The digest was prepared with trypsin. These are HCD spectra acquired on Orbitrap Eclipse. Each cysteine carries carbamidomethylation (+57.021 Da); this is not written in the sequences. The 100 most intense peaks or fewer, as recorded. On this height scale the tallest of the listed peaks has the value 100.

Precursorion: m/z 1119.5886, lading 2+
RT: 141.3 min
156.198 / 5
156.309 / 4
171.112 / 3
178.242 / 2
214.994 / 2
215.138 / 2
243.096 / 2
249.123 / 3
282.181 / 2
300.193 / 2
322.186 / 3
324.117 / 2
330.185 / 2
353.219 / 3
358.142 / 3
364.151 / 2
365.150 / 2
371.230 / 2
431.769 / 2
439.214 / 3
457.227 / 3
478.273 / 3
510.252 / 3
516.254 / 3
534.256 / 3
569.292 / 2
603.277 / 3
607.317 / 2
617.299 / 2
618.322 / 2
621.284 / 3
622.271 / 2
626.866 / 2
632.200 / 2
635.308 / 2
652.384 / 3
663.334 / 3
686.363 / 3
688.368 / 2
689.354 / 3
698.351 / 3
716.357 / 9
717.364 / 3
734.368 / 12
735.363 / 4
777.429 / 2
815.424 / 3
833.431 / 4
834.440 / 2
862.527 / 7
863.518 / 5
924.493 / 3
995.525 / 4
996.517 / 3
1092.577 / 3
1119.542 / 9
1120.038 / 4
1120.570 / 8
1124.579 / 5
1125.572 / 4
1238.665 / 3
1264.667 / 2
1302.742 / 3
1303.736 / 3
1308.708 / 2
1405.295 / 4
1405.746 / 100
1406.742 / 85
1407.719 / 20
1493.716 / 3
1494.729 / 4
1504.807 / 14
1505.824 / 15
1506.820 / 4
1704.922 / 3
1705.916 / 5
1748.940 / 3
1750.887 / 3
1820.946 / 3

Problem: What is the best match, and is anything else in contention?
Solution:
#1 AVFTDSLVPALEAFGLEGVFR (near certain, 99%)

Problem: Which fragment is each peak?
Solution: 1405.746 is y13, 1406.742 is y13 iso1, 1504.807 is y14, 734.368 is b7, 716.357 is b7-H2O, 1124.579 is y10, 1705.916 is y16 iso1, 833.431 is b8, 995.525 is y9, 717.364 is b7-H2O iso1, 815.424 is b8-H2O, 603.277 is b6-H2O, 171.112 is b2, 924.493 is y8, 249.123 is internal FT, 534.256 is b5, 478.273 is y4, 1704.922 is y16, 322.186 is y2, 621.284 is b6, 777.429 is y7, 364.151 is internal FTD, 1308.708 is y12, 834.440 is b8 iso1, 607.317 is y5, 282.181 is internal PAL, 300.193 is internal SLV

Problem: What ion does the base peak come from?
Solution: The peak at m/z 1405.746 is assigned to y13, which represents the last 13 residues (PALEAFGLEGVFR), charge 1+.

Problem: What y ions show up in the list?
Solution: y2, y4, y5, y7, y8, y9, y10, y12, y13, y14 and y16.

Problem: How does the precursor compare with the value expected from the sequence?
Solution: From the calculated m/z, 1119.5939, an error of -4.7 ppm follows.

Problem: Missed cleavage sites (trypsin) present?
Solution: It has none.